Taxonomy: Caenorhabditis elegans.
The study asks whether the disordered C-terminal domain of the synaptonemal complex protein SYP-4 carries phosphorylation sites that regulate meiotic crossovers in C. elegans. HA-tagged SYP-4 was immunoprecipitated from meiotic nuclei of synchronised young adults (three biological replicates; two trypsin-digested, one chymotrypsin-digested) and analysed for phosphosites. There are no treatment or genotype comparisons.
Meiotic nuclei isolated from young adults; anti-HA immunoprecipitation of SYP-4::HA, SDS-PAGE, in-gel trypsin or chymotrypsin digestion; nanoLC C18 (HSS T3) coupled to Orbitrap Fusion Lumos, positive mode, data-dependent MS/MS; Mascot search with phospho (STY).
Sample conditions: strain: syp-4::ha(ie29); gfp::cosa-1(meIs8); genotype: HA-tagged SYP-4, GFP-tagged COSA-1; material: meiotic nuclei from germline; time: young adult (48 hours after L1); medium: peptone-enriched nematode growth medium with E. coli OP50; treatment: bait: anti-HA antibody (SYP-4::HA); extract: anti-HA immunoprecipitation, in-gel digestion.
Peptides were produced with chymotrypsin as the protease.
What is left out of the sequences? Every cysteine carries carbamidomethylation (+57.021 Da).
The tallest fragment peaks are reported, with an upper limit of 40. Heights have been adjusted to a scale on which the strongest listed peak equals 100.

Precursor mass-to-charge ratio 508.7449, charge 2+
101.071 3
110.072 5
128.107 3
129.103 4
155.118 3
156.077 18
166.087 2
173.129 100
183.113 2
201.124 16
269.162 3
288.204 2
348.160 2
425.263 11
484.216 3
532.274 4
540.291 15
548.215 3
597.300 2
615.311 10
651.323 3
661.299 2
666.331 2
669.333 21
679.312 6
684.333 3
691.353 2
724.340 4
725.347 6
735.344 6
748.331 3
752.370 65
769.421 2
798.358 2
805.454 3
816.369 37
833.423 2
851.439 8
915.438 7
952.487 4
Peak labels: 110.072 [immonium H] | 156.077 [y1] | 173.129 [a2] | 183.113 [b2-H2O] | 201.124 [b2] | 269.162 [y2] | 348.160 [b3] | 425.263 [y3] | 540.291 [y4] | 548.215 [M[Oxidation]EDR internal] | 651.323 [y5-H2O] | 669.333 [y5] | 684.333 [b6-CH4SO] | 748.331 [b6] | 752.370 [y6-CH4SO] | 798.358 [y6-H2O] | 816.369 [y6] | 851.439 [y7-CH4SO] | 915.438 [y7]
Peptide candidates:
1. TVM[Oxidation]EDRLH (firm)
Modified residues: oxidation on M3
Precursor error: -0.4 ppm
From protein: Synaptonemal complex protein 4 (syp-4, Q9N5K3)
Species: Caenorhabditis elegans
Precursor neutral mass: 1015.475 Da
Order not shown by the fragments: none